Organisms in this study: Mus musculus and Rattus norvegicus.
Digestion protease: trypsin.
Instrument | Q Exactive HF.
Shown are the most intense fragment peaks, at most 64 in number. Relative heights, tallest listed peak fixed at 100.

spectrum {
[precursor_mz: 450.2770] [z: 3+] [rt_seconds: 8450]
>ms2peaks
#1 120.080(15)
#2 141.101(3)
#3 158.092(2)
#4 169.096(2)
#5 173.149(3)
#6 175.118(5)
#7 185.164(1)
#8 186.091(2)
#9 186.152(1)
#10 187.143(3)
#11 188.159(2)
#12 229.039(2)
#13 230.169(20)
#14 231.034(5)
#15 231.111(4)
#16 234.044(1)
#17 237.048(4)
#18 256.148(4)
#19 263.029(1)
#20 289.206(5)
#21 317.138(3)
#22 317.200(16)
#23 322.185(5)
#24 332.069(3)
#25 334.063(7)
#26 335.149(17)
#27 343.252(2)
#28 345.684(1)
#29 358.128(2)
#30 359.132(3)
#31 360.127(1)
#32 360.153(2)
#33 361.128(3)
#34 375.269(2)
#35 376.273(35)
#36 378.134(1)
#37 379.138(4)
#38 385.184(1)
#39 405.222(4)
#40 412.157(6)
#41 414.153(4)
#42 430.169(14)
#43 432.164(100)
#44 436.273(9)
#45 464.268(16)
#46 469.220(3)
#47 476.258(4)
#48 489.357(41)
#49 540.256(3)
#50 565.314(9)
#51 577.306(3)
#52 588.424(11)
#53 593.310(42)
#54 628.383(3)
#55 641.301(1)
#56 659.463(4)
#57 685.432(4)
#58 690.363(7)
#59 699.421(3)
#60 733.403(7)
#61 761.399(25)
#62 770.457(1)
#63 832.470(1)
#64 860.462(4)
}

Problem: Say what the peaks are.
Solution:
y1 376.27
y2 489.36
y3 588.42
y4 659.46
b1 317.20
b2 464.27
b3 593.31
b4 690.36
b5 761.40
b6 860.46
a1 289.21
a2 436.27
a3 565.31
a5 733.40
a6 832.47
int(PA-CO) 141.10
int(PA) 169.10
immonium F 120.08
cleaved tag 230.17

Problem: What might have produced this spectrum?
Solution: [TMT6plex]-SFEPAVLK[TMT6plex]
Match confidence: confident